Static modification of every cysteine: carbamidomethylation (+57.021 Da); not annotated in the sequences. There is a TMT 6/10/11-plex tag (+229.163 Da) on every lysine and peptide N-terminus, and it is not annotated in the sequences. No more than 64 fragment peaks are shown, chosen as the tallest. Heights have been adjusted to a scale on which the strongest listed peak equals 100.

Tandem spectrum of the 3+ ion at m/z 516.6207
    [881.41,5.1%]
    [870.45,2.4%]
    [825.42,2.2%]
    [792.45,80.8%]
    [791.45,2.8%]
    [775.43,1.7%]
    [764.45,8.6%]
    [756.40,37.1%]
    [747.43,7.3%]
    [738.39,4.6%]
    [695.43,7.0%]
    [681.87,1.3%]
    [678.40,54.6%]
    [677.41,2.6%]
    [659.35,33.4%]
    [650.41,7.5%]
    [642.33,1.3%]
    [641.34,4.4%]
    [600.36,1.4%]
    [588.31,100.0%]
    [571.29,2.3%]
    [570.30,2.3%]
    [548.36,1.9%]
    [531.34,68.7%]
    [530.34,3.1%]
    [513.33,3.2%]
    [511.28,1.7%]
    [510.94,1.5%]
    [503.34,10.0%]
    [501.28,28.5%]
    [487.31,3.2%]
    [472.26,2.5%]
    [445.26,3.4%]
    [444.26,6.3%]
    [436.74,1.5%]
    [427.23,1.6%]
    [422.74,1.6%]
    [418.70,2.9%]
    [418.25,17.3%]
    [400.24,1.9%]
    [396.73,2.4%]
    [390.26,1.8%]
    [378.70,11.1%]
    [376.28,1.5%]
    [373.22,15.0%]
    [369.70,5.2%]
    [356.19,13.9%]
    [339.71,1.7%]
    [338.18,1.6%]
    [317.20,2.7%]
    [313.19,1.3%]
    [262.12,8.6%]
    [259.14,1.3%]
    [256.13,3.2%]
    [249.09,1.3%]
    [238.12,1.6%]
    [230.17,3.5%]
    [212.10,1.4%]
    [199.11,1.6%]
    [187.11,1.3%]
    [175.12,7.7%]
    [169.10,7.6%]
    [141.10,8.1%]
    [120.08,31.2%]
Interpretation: STLFNPASGAPTR [99%]
PTMs: only the fixed ones; Bond coverage: 11 of 12; Order taken from the database: P11-T12
Ions assigned:
- 175.12: y1
- 373.22: y3
- 187.11: y3++
- 444.26: y4
- 501.28: y5
- 588.31: y6
- 659.35: y7
- 756.40: y8
- 378.70: y8++
- 870.45: y9
- 317.20: b1
- 418.25: b2
- 531.34: b3
- 678.40: b4
- 792.45: b5
- 259.14: y2-NH3
- 356.19: y3-NH3
- 427.23: y4-NH3
- 570.30: y6-H2O
- 571.29: y6-NH3
- 641.34: y7-H2O
- 642.33: y7-NH3
- 738.39: y8-H2O
- 369.70: y8-H2O++
- 400.24: b2-H2O
- 513.33: b3-H2O
- 775.43: b5-NH3
- 390.26: a2
- 503.34: a3
- 650.41: a4
- 764.45: a5
- 510.94: parent-NH3+++
- 141.10: int(PA-CO)
- 169.10: int(PA)
- 199.11: int(PT)
- 212.10: int(NP)
- 238.12: int(PAS-H2O)
- 256.13: int(PAS)
- 262.12: int(FN)
- 472.26: int(LFNP)
- 120.08: Imm-F
- 230.17: intact tag
- 511.28: parent-NH3+++ isotope

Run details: organism=Chlamydomonas reinhardtii. Recorded for this sample: material: extracellular vesicles from culture medium. The enzyme used for digestion was trypsin. MS instrument: Orbitrap Fusion | fragmentation: HCD.